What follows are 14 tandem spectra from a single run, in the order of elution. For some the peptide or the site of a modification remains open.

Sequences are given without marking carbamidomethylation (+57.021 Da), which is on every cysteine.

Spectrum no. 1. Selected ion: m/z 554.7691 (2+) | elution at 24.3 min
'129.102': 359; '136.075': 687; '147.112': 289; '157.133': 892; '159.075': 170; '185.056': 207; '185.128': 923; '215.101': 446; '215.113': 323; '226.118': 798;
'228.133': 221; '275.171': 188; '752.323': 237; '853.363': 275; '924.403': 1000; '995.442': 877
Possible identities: {"IAATM[+31.9898]ENAQK": "85%"}
What each peak is:
'129.102': 359 y1-H2O; '136.075': 687 none; '147.112': 289 y1; '157.133': 892 a2; '159.075': 170 none; '185.056': 207 none; '185.128': 923 b2; '215.101': 446 none; '215.113': 323 none; '226.118': 798 none;
'228.133': 221 none; '275.171': 188 y2; '752.323': 237 y6; '853.363': 275 y7; '924.403': 1000 y8; '995.442': 877 y9

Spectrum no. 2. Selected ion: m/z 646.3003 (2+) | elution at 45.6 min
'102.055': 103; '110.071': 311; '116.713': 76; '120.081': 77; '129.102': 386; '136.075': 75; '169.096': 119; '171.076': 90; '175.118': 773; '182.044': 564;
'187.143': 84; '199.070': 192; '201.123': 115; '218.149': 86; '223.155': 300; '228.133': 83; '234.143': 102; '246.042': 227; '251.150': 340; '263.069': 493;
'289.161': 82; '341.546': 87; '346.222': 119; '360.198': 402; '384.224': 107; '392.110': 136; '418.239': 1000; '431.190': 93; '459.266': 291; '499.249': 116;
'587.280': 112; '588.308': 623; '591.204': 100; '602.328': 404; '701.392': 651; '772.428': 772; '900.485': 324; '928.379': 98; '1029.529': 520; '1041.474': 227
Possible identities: no peptide assigned

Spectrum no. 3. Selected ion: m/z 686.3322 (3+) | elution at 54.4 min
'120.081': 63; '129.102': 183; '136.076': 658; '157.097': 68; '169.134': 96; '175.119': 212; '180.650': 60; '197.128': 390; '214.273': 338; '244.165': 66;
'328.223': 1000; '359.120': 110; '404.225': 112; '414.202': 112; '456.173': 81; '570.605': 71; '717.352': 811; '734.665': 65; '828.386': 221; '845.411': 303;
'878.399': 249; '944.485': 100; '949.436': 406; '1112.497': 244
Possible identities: {"RFSATGEEAYVQPTDTQR via the M+1 peak": "90%"}
What each peak is:
'120.081': 63 Imm-F; '129.102': 183 none; '136.076': 658 Imm-Y; '157.097': 68 none; '169.134': 96 none; '175.119': 212 y1; '180.650': 60 none; '197.128': 390 none; '214.273': 338 none; '244.165': 66 none;
'328.223': 1000 none; '359.120': 110 none; '404.225': 112 y3; '414.202': 112 y7-H2O(2+); '456.173': 81 none; '570.605': 71 none; '717.352': 811 y6; '734.665': 65 none; '828.386': 221 y7-NH3; '845.411': 303 y7;
'878.399': 249 b8; '944.485': 100 y8; '949.436': 406 b9; '1112.497': 244 b10

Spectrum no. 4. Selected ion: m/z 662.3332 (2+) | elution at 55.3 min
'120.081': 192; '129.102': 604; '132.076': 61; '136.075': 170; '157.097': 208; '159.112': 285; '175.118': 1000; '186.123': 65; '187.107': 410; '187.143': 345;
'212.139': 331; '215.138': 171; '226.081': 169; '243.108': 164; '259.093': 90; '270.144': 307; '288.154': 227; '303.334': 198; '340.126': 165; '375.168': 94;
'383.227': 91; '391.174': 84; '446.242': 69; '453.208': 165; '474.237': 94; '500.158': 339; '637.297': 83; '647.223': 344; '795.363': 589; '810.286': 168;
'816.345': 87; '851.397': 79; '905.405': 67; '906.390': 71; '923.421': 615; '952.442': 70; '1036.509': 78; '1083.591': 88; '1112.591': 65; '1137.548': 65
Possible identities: {"SVTIQGTGEM[+31.9898]IR": "85%"}
What each peak is:
'120.081': 192 none; '129.102': 604 none; '132.076': 61 none; '136.075': 170 none; '157.097': 208 none; '159.112': 285 a2; '175.118': 1000 y1; '186.123': 65 none; '187.107': 410 b2; '187.143': 345 internal TI-CO;
'212.139': 331 none; '215.138': 171 internal TI; '226.081': 169 none; '243.108': 164 none; '259.093': 90 none; '270.144': 307 b3-H2O; '288.154': 227 b3; '303.334': 198 none; '340.126': 165 none; '375.168': 94 none;
'383.227': 91 b4-H2O; '391.174': 84 none; '446.242': 69 none; '453.208': 165 y8-H2O(2+); '474.237': 94 none; '500.158': 339 none; '637.297': 83 y5; '647.223': 344 none; '795.363': 589 y7; '810.286': 168 none;
'816.345': 87 none; '851.397': 79 none; '905.405': 67 y8-H2O; '906.390': 71 y8-NH3; '923.421': 615 y8; '952.442': 70 none; '1036.509': 78 y9; '1083.591': 88 none; '1112.591': 65 none; '1137.548': 65 y10

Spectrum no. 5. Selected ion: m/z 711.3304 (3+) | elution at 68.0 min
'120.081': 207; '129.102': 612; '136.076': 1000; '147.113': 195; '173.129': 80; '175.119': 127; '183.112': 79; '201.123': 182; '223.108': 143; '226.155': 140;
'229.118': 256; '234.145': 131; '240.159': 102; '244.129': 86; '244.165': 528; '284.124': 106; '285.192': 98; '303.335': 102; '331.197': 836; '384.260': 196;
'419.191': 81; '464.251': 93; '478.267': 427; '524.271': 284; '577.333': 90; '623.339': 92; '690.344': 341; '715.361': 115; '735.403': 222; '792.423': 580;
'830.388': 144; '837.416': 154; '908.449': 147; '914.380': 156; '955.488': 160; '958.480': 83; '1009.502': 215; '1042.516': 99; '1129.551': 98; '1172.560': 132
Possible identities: {"LDSGGGTN[+0.9840]GATASSYGGTVFPSK": "90%"}
What each peak is:
'120.081': 207 Imm-F; '129.102': 612 y1-H2O; '136.076': 1000 Imm-Y; '147.113': 195 y1; '173.129': 80 none; '175.119': 127 none; '183.112': 79 none; '201.123': 182 a2; '223.108': 143 none; '226.155': 140 none;
'229.118': 256 b2; '234.145': 131 y2; '240.159': 102 none; '244.129': 86 internal ATA; '244.165': 528 none; '284.124': 106 none; '285.192': 98 none; '303.335': 102 none; '331.197': 836 y3; '384.260': 196 none;
'419.191': 81 none; '464.251': 93 none; '478.267': 427 y4; '524.271': 284 none; '577.333': 90 y5; '623.339': 92 none; '690.344': 341 none; '715.361': 115 none; '735.403': 222 y7; '792.423': 580 y8;
'830.388': 144 none; '837.416': 154 none; '908.449': 147 none; '914.380': 156 b11-H2O; '955.488': 160 y9; '958.480': 83 none; '1009.502': 215 none; '1042.516': 99 y10; '1129.551': 98 y11; '1172.560': 132 none

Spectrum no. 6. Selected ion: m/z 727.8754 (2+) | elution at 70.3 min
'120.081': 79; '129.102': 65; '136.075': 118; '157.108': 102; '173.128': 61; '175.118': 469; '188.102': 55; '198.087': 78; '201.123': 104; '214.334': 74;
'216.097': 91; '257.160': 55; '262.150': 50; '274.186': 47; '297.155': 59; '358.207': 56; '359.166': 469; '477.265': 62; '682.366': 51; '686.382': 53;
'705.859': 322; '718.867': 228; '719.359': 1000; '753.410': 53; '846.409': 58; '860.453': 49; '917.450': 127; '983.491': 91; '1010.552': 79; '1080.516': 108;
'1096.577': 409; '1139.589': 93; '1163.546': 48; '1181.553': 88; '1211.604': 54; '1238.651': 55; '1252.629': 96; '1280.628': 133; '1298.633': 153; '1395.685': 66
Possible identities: {"RSN[+0.9840]LTLCAYTVR": "99%"}
What each peak is:
'120.081': 79 none; '129.102': 65 none; '136.075': 118 Imm-Y; '157.108': 102 y1-H2O; '173.128': 61 internal TV-CO; '175.118': 469 y1; '188.102': 55 none; '198.087': 78 none; '201.123': 104 internal TV; '214.334': 74 none;
'216.097': 91 none; '257.160': 55 y2-NH3; '262.150': 50 none; '274.186': 47 y2; '297.155': 59 none; '358.207': 56 y3-NH3; '359.166': 469 b3; '477.265': 62 none; '682.366': 51 none; '686.382': 53 b6;
'705.859': 322 none; '718.867': 228 p-H2O(2+); '719.359': 1000 p-NH3(2+); '753.410': 53 none; '846.409': 58 b7; '860.453': 49 none; '917.450': 127 b8; '983.491': 91 y8; '1010.552': 79 none; '1080.516': 108 b9;
'1096.577': 409 y9; '1139.589': 93 none; '1163.546': 48 b10-H2O; '1181.553': 88 b10; '1211.604': 54 y10; '1238.651': 55 none; '1252.629': 96 a11; '1280.628': 133 b11; '1298.633': 153 y11; '1395.685': 66 none

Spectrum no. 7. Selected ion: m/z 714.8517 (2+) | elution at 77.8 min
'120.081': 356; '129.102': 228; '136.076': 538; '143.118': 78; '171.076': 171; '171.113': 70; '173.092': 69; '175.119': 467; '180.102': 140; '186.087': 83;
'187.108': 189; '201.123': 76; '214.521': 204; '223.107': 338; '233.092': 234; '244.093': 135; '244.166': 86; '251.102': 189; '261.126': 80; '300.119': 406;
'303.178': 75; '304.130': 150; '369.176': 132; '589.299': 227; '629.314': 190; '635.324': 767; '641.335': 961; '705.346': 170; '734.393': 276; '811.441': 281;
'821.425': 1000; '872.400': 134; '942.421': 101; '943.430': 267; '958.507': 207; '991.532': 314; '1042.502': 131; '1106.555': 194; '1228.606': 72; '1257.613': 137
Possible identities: {"YSADGISVGGAFQR via the M+1 peak": "99%"}
What each peak is:
'120.081': 356 Imm-F; '129.102': 228 none; '136.076': 538 Imm-Y; '143.118': 78 internal GI-CO; '171.076': 171 none; '171.113': 70 internal GI; '173.092': 69 none; '175.119': 467 y1; '180.102': 140 none; '186.087': 83 internal GGA;
'187.108': 189 internal SV; '201.123': 76 internal IS; '214.521': 204 none; '223.107': 338 a2; '233.092': 234 b2-H2O; '244.093': 135 internal ADG; '244.166': 86 none; '251.102': 189 b2; '261.126': 80 none; '300.119': 406 none;
'303.178': 75 y2; '304.130': 150 b3-H2O; '369.176': 132 none; '589.299': 227 y12(2+); '629.314': 190 none; '635.324': 767 y6; '641.335': 961 none; '705.346': 170 p-H2O(2+); '734.393': 276 y7; '811.441': 281 none;
'821.425': 1000 y8; '872.400': 134 none; '942.421': 101 none; '943.430': 267 none; '958.507': 207 none; '991.532': 314 y10; '1042.502': 131 none; '1106.555': 194 y11; '1228.606': 72 none; '1257.613': 137 none

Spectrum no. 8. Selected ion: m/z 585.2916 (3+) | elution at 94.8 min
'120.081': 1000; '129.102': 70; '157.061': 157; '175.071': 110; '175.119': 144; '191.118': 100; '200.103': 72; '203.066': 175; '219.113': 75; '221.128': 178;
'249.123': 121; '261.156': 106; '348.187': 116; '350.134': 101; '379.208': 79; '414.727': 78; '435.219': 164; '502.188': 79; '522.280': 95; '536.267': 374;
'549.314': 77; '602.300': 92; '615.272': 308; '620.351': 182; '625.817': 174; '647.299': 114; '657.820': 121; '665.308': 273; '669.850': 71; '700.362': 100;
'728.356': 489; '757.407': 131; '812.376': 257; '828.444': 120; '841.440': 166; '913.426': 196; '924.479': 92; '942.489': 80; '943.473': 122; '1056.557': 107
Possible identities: {"N[+0.9840]DRDLILTFETSSGGK": "90%"}
What each peak is:
'120.081': 1000 Imm-F; '129.102': 70 y1-H2O; '157.061': 157 internal SS-H2O; '175.071': 110 internal SS; '175.119': 144 none; '191.118': 100 none; '200.103': 72 none; '203.066': 175 a2; '219.113': 75 none; '221.128': 178 internal TF-CO;
'249.123': 121 internal TF; '261.156': 106 y3; '348.187': 116 y4; '350.134': 101 none; '379.208': 79 none; '414.727': 78 none; '435.219': 164 y5; '502.188': 79 b4; '522.280': 95 none; '536.267': 374 y6;
'549.314': 77 none; '602.300': 92 none; '615.272': 308 b5; '620.351': 182 none; '625.817': 174 none; '647.299': 114 y7-H2O; '657.820': 121 none; '665.308': 273 y7; '669.850': 71 none; '700.362': 100 a6;
'728.356': 489 b6; '757.407': 131 none; '812.376': 257 y8; '828.444': 120 none; '841.440': 166 b7; '913.426': 196 y9; '924.479': 92 b8-H2O; '942.489': 80 b8; '943.473': 122 none; '1056.557': 107 none

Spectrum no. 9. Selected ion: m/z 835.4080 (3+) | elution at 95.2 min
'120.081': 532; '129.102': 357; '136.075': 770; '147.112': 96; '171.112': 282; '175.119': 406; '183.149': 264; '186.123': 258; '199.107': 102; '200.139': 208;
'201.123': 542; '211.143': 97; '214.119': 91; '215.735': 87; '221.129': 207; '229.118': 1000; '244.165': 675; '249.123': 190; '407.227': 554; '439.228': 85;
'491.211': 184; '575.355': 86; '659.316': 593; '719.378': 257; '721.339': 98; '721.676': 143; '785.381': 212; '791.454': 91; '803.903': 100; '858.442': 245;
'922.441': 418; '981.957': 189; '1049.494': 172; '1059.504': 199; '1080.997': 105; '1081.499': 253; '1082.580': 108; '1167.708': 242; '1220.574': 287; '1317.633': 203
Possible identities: {"VEIPTYETGPQDIHPM[+15.9949]FLENR via the M+2 peak": "85%", "VEIPTYETGPQDIHP[+15.9949]MFLENR via the M+2 peak": "5%"}
What each peak is under the best match:
'120.081': 532 Imm-F; '129.102': 357 none; '136.075': 770 Imm-Y; '147.112': 96 none; '171.112': 282 none; '175.119': 406 y1; '183.149': 264 none; '186.123': 258 none; '199.107': 102 none; '200.139': 208 none;
'201.123': 542 a2; '211.143': 97 none; '214.119': 91 none; '215.735': 87 none; '221.129': 207 none; '229.118': 1000 b2; '244.165': 675 none; '249.123': 190 none; '407.227': 554 none; '439.228': 85 none;
'491.211': 184 internal PTYE; '575.355': 86 none; '659.316': 593 none; '719.378': 257 none; '721.339': 98 none; '721.676': 143 none; '785.381': 212 y13(2+); '791.454': 91 none; '803.903': 100 none; '858.442': 245 y7-CH4SO;
'922.441': 418 y7; '981.957': 189 y16(2+); '1049.494': 172 none; '1059.504': 199 y8; '1080.997': 105 y18(2+); '1081.499': 253 y18(2+) M+1; '1082.580': 108 none; '1167.708': 242 none; '1220.574': 287 none; '1317.633': 203 none

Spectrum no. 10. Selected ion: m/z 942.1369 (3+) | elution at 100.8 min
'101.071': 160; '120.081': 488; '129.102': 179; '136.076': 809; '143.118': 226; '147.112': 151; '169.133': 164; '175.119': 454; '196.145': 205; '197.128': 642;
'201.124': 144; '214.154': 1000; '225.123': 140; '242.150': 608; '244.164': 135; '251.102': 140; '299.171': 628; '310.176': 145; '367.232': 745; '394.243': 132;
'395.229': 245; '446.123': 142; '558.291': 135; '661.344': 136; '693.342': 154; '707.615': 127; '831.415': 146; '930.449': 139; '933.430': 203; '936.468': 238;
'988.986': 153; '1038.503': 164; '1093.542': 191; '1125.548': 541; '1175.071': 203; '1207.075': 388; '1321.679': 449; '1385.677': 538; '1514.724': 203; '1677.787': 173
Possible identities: {"QLGIYSSVGQ[+0.9840]LYEPVDKDQVM[+15.9949]FYK": "80%", "QLGIYSSVGQLYEPVDKDQVM[+15.9949]FYK via the M+1 peak": "5%"}
What each peak is under the best match:
'101.071': 160 a1; '120.081': 488 Imm-F; '129.102': 179 y1-H2O; '136.076': 809 Imm-Y; '143.118': 226 none; '147.112': 151 y1; '169.133': 164 internal PV-CO; '175.119': 454 none; '196.145': 205 none; '197.128': 642 internal PV;
'201.124': 144 none; '214.154': 1000 a2; '225.123': 140 b2-NH3; '242.150': 608 b2; '244.164': 135 none; '251.102': 140 internal YS; '299.171': 628 b3; '310.176': 145 y2; '367.232': 745 none; '394.243': 132 b4-H2O;
'395.229': 245 b4-NH3; '446.123': 142 none; '558.291': 135 b5-NH3; '661.344': 136 y11-CH4SO(2+); '693.342': 154 y11(2+); '707.615': 127 none; '831.415': 146 y6; '930.449': 139 none; '933.430': 203 none; '936.468': 238 none;
'988.986': 153 none; '1038.503': 164 y17(2+); '1093.542': 191 y19-CH4SO(2+); '1125.548': 541 y19(2+); '1175.071': 203 y20-CH4SO(2+); '1207.075': 388 y20(2+); '1321.679': 449 y11-CH4SO; '1385.677': 538 y11; '1514.724': 203 y12; '1677.787': 173 y13

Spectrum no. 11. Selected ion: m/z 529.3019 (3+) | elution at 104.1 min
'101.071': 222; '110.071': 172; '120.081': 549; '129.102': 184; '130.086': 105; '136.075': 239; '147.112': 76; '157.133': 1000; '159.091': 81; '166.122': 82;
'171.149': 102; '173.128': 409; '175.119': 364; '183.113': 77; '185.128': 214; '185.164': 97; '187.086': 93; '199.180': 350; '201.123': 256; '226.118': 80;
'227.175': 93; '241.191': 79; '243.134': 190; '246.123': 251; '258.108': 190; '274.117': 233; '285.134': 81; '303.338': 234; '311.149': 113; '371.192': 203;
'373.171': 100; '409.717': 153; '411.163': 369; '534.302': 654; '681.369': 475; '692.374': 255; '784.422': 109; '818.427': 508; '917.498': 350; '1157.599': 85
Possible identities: {"ALQELIVHFPVYR via the M+1 peak": "99%"}
What each peak is:
'101.071': 222 Imm-Q; '110.071': 172 Imm-H; '120.081': 549 Imm-F; '129.102': 184 none; '130.086': 105 none; '136.075': 239 Imm-Y; '147.112': 76 none; '157.133': 1000 a2; '159.091': 81 none; '166.122': 82 none;
'171.149': 102 none; '173.128': 409 none; '175.119': 364 y1; '183.113': 77 none; '185.128': 214 b2; '185.164': 97 none; '187.086': 93 none; '199.180': 350 internal LI-CO; '201.123': 256 none; '226.118': 80 none;
'227.175': 93 internal LI; '241.191': 79 none; '243.134': 190 internal EL; '246.123': 251 none; '258.108': 190 internal QE; '274.117': 233 none; '285.134': 81 internal HF; '303.338': 234 none; '311.149': 113 none; '371.192': 203 internal LQE;
'373.171': 100 none; '409.717': 153 y6(2+); '411.163': 369 none; '534.302': 654 y4; '681.369': 475 y5; '692.374': 255 y11-NH3(2+); '784.422': 109 none; '818.427': 508 y6; '917.498': 350 y7; '1157.599': 85 none

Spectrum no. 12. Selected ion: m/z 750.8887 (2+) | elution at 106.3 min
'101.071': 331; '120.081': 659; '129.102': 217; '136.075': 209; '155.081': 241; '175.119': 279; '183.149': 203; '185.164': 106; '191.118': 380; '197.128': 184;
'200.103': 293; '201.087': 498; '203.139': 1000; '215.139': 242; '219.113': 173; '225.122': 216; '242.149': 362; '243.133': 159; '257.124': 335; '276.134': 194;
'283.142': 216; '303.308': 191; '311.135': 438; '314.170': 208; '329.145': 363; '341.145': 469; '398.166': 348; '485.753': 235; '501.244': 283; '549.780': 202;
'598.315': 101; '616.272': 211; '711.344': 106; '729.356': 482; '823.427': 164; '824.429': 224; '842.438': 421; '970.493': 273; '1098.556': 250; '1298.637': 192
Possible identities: {"AFGPGADILQQAELA": "99%"}
What each peak is:
'101.071': 331 Imm-Q; '120.081': 659 Imm-F; '129.102': 217 none; '136.075': 209 none; '155.081': 241 internal GP; '175.119': 279 none; '183.149': 203 none; '185.164': 106 none; '191.118': 380 a2; '197.128': 184 none;
'200.103': 293 internal QA; '201.087': 498 internal AE; '203.139': 1000 y2; '215.139': 242 internal EL-CO; '219.113': 173 b2; '225.122': 216 internal EL-H2O; '242.149': 362 internal LQ; '243.133': 159 internal EL; '257.124': 335 internal QQ; '276.134': 194 b3;
'283.142': 216 none; '303.308': 191 none; '311.135': 438 internal QAE-H2O; '314.170': 208 y3-H2O; '329.145': 363 internal QAE; '341.145': 469 internal PGAD; '398.166': 348 none; '485.753': 235 none; '501.244': 283 b6; '549.780': 202 none;
'598.315': 101 none; '616.272': 211 b7; '711.344': 106 b8-H2O; '729.356': 482 b8; '823.427': 164 none; '824.429': 224 b9-H2O; '842.438': 421 b9; '970.493': 273 b10; '1098.556': 250 b11; '1298.637': 192 b13

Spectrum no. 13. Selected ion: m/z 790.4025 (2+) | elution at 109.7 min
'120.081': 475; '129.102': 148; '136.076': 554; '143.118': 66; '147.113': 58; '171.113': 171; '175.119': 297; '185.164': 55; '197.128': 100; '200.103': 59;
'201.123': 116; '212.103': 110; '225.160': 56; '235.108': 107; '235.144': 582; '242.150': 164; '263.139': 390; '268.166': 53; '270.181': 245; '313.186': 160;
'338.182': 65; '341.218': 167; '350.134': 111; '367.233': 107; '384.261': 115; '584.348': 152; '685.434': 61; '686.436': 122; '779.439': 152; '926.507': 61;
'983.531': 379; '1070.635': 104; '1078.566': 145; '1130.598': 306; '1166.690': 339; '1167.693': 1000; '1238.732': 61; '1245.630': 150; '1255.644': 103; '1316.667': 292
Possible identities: {"VYADFGFTNILYR via the M+1 peak": "99%"}
What each peak is:
'120.081': 475 Imm-F; '129.102': 148 none; '136.076': 554 Imm-Y; '143.118': 66 none; '147.113': 58 none; '171.113': 171 none; '175.119': 297 y1; '185.164': 55 none; '197.128': 100 none; '200.103': 59 none;
'201.123': 116 none; '212.103': 110 none; '225.160': 56 none; '235.108': 107 internal YA; '235.144': 582 a2; '242.150': 164 none; '263.139': 390 b2; '268.166': 53 none; '270.181': 245 none; '313.186': 160 none;
'338.182': 65 y2; '341.218': 167 internal NIL; '350.134': 111 internal YAD; '367.233': 107 none; '384.261': 115 none; '584.348': 152 none; '685.434': 61 none; '686.436': 122 none; '779.439': 152 y6; '926.507': 61 y7;
'983.531': 379 y8; '1070.635': 104 none; '1078.566': 145 none; '1130.598': 306 y9; '1166.690': 339 none; '1167.693': 1000 none; '1238.732': 61 none; '1245.630': 150 y10; '1255.644': 103 none; '1316.667': 292 y11

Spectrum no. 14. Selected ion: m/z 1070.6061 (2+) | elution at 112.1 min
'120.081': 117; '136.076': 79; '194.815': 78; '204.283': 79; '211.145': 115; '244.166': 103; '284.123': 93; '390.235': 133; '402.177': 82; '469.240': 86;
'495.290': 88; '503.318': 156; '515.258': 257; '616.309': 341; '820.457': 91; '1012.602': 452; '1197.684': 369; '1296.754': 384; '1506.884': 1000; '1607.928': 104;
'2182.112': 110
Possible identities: {"IGGTGFTPIVNAPEVAILGVSK": "90%"}
What each peak is:
'120.081': 117 Imm-F; '136.076': 79 none; '194.815': 78 none; '204.283': 79 none; '211.145': 115 internal PI; '244.166': 103 none; '284.123': 93 none; '390.235': 133 y4; '402.177': 82 none; '469.240': 86 none;
'495.290': 88 internal PIVNA; '503.318': 156 y5; '515.258': 257 b6-H2O; '616.309': 341 b7-H2O; '820.457': 91 none; '1012.602': 452 y10; '1197.684': 369 y12; '1296.754': 384 y13; '1506.884': 1000 y15; '1607.928': 104 y16;
'2182.112': 110 none

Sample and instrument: Cleavage enzyme: trypsin. What were the spectra measured on? Q Exactive HF.